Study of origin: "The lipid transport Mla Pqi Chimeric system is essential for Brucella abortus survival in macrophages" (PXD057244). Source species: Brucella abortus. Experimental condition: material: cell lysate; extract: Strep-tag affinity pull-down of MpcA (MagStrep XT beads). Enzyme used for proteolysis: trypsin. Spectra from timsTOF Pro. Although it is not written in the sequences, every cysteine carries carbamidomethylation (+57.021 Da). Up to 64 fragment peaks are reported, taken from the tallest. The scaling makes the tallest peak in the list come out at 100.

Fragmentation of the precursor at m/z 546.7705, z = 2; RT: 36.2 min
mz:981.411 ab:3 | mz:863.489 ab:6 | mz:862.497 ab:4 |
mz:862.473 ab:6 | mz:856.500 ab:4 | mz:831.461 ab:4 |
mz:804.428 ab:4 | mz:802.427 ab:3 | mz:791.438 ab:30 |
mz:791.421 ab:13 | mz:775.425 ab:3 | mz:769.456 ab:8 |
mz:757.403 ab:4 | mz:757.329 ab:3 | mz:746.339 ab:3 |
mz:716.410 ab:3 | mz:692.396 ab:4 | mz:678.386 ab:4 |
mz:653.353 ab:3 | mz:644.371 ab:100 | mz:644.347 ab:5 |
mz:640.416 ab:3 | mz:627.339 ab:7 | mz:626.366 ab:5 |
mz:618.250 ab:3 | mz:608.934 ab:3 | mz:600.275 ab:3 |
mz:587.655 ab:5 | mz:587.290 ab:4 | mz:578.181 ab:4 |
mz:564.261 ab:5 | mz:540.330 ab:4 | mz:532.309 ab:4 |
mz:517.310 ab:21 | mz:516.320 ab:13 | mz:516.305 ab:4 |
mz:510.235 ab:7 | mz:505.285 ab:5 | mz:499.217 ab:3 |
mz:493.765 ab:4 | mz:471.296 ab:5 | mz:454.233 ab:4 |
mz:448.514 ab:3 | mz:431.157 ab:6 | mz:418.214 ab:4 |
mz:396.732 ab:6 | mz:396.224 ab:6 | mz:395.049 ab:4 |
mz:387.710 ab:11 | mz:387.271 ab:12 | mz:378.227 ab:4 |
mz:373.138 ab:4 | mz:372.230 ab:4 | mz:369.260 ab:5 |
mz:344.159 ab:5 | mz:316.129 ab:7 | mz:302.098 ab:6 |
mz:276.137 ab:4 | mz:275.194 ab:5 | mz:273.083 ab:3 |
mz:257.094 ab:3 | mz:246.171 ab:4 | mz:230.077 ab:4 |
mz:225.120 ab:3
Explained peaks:
m/z 387.27: y3
m/z 516.32: y4
m/z 644.37: y5
m/z 791.44: y6
m/z 396.22: y6(2+)
m/z 862.47: y7
m/z 302.10: b3
m/z 369.26: y3-H2O
m/z 626.37: y5-H2O
m/z 627.34: y5-NH3
m/z 387.71: y6-NH3(2+)
m/z 431.16: b4-H2O
Top hit: N(deam)DAFQELVR, almost certain
Chemical formula: C47H73N13O17 | Mass error: +1.6 ppm | Intensity explained: 46% | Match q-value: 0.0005 | Source protein: Elongation factor Ts (tsf, Q57CX8) | Location: 85-93 | Species: Brucella abortus